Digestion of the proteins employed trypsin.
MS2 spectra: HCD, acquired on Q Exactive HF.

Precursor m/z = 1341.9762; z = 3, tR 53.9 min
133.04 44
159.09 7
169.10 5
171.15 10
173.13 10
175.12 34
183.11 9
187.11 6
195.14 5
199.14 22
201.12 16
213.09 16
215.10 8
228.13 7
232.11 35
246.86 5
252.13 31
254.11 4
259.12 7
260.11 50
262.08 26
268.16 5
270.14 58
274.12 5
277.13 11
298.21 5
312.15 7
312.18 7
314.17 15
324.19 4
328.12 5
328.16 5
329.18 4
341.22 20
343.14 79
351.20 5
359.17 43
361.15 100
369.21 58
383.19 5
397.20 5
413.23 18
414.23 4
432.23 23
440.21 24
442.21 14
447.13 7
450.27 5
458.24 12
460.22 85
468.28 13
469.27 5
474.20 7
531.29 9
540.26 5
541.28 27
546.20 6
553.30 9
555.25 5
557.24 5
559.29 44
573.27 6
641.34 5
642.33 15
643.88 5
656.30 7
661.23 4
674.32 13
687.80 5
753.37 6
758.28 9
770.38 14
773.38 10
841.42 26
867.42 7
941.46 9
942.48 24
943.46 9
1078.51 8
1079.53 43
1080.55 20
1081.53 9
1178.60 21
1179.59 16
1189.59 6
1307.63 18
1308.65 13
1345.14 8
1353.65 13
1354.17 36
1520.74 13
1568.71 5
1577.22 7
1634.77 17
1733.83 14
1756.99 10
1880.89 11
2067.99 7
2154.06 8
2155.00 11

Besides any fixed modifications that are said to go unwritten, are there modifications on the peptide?
Yes, namely carbamidomethylation on C3.

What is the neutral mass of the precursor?
Multiplying (m/z − 1.00728) by 3 gives a neutral mass of 4022.907 Da.

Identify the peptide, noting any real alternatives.
VTC[Carbamidomethyl]VVVDVSEDDPDVQISWFVNNVEVHTAQTQTHR
Est. probability: 99%
Runners-up: none found

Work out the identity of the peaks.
[(133.04, "C(cam) immonium"), (159.09, "W immonium"), (169.10, "int(VS-H2O)"), (171.15, "int(VV-CO)"), (173.13, "a2"), (175.12, "y1"), (183.11, "b2-H2O"), (187.11, "int(VS)"), (199.14, "int(VV)"), (201.12, "b2"), (213.09, "int(DP)"), (215.10, "int(VD)"), (228.13, "int(VQ)"), (232.11, "int(C[Carbamidomethyl]V-CO)"), (260.11, "int(C[Carbamidomethyl]V)"), (262.08, "int(TC[Carbamidomethyl])"), (274.12, "int(SW)"), (298.21, "int(VVV)"), (312.18, "y2"), (314.17, "int(VVD)"), (328.12, "int(DDP)"), (328.16, "int(VNN)"), (329.18, "int(QIS)"), (341.22, "int(VQI)"), (343.14, "b3-H2O"), (359.17, "int(C[Carbamidomethyl]VV)"), (361.15, "b3"), (413.23, "y3"), (432.23, "a4"), (440.21, "int(PDVQ)"), (442.21, "b4-H2O"), (447.13, "int(SEDD)"), (458.24, "int(C[Carbamidomethyl]VVV)"), (460.22, "b4"), (531.29, "a5"), (540.26, "y9 2+"), (541.28, "y4"), (553.30, "int(PDVQI)"), (559.29, "b5"), (642.33, "y5"), (753.37, "y6-NH3"), (770.38, "y6"), (773.38, "b7"), (841.42, "y7"), (867.42, "y15 2+"), (942.48, "y8"), (1079.53, "y9"), (1178.60, "y10"), (1189.59, "y20-NH3 2+"), (1307.63, "y11"), (1345.14, "y23-NH3 2+"), (1353.65, "y23 2+"), (1520.74, "y13"), (1634.77, "y14"), (1733.83, "b31-NH3 2+"), (2154.06, "y18")]

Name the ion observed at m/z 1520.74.
The peak at m/z 1520.74 is the ion y13, which here means the last 13 residues (NVEVHTAQTQTHR), charge 1+.